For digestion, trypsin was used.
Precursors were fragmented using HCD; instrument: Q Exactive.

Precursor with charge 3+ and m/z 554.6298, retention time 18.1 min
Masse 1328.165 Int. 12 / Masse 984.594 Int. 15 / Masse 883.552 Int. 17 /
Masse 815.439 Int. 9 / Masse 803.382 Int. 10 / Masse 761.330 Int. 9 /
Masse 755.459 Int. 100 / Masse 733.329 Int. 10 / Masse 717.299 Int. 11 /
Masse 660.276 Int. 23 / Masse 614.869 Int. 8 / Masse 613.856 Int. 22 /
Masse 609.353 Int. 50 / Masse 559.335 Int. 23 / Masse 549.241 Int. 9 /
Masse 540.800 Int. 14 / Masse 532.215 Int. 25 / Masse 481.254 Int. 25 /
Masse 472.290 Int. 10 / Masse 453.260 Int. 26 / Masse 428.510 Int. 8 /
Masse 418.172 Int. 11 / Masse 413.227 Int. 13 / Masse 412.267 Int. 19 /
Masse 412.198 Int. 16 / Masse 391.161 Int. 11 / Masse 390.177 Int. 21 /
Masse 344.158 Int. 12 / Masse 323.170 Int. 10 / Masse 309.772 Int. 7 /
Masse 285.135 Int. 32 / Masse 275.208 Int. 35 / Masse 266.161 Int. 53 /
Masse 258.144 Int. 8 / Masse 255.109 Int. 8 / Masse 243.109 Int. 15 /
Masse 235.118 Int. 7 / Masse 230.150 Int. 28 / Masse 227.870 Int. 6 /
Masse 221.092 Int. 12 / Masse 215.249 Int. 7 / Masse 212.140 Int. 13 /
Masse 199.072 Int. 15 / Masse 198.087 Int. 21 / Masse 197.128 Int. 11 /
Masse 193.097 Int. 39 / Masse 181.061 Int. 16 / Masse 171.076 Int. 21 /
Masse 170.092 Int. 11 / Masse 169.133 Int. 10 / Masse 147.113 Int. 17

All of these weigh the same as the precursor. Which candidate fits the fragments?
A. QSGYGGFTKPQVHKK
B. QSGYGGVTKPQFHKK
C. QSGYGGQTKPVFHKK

Answer: C
The b and y ions that match come to 4 for A, 5 for B and 8 for C.

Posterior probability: 99%
Assigned peaks:
147.113  y1
198.087  b2-H2O
199.072  b2-NH3
243.109  internal-GGQ
255.109  b3-H2O
275.208  y2
344.158  internal-GGQT
412.267  y3
413.227  internal-FHK
418.172  b4-H2O
472.290  internal-KPVF
481.254  internal-PVFH
532.215  b6-H2O
559.335  y4
609.353  internal-PVFHK
613.856  y11^2
660.276  b7-H2O
755.459  y6
883.552  y7
984.594  y8